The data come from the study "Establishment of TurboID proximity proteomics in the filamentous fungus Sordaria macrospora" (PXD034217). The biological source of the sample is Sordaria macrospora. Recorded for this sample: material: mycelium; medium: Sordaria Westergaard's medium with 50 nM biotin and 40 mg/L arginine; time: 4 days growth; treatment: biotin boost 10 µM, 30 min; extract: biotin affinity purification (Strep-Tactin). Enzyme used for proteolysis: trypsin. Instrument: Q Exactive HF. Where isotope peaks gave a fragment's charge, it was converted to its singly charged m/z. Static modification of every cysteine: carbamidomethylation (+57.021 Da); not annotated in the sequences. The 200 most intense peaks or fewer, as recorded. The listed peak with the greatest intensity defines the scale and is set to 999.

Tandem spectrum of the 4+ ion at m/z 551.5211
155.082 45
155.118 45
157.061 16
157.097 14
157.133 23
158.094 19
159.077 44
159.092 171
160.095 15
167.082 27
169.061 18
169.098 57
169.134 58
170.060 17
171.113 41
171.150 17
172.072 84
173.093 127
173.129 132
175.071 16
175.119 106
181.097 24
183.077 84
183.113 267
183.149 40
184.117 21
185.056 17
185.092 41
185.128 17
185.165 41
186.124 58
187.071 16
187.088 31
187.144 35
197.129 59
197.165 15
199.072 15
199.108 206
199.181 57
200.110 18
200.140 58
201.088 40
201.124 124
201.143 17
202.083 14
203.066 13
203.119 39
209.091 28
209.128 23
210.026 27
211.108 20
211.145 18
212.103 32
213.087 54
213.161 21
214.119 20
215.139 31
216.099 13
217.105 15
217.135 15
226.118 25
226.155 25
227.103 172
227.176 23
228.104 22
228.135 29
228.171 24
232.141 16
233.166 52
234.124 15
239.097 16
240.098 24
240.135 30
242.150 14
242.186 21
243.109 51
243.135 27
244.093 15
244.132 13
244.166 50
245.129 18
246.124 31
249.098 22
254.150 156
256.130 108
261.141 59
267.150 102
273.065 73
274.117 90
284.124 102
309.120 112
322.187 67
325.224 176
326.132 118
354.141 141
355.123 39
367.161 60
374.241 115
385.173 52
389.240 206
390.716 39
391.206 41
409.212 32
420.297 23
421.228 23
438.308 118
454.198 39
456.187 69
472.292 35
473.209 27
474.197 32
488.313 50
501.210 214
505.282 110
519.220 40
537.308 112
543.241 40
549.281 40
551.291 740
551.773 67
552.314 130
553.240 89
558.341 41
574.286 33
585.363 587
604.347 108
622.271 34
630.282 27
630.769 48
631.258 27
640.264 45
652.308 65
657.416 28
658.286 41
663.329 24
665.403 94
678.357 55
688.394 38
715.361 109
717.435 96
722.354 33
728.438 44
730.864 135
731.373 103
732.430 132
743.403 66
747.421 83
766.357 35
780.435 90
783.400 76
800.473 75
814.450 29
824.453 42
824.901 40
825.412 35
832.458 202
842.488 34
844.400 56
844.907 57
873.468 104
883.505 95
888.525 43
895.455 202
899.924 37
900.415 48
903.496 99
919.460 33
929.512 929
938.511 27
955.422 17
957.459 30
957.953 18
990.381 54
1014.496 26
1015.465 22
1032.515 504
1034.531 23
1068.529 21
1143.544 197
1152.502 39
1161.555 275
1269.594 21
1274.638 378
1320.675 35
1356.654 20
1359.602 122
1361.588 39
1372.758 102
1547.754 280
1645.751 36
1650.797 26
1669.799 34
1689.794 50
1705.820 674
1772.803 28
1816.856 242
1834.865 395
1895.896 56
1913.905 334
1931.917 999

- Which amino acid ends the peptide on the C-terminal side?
  The residue is lysine (K).

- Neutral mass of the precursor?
  Using (m/z − 1.00728) × 4, the mass is 2202.055 Da.

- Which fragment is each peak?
  y4 374.241, y5 +Y 537.308, y6 +K 665.403, y7(2+) +D 390.716, y8 +D 895.455, y9 +H 1032.515, y10 +E 1161.555, y11 +L 1274.638, y12(2+) +W 730.864, y13 +S 1547.754, y14(2+) +T 824.901, y15 +G 1705.820, y16 +E 1834.865, y17 +P 1931.917, b2 +LS 201.124, y2-H2O 242.186, y9-H2O 1014.496, y10-H2O 1143.544, y12-NH3(2+) 722.354, y16-H2O 1816.856, y17-H2O 1913.905, y17-H2O(2+) 957.459, b2-H2O 183.113, b3-H2O 254.150, a2 173.129, a3 244.166, SA internal 159.077, EG-H2O internal 169.061, AP internal 169.098, GL internal 171.113, EG internal 187.071, PE-CO internal 199.108, PE-H2O internal 209.091, LE-CO internal 215.139, PE internal 227.103, GGL internal 228.135, LE internal 243.135, DK internal 244.132, SAP internal 256.130, PEG internal 284.124, SAPE internal 385.173, PEGTSW internal 658.286, Imm-W 159.092, Imm-W iso1 160.095, b2-H2O iso1 184.117, PE-CO internal iso1 200.110, PE internal iso1 228.104, y17-H2O(2+) iso1 957.953

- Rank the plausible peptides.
  LSAPEGTSWLEHDDKYGGLK (very high, 99%)

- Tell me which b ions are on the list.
  b2.

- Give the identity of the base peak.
  That peak, m/z 1931.917, is y17: the last 17 residues (PEGTSWLEHDDKYGGLK), charge 1+.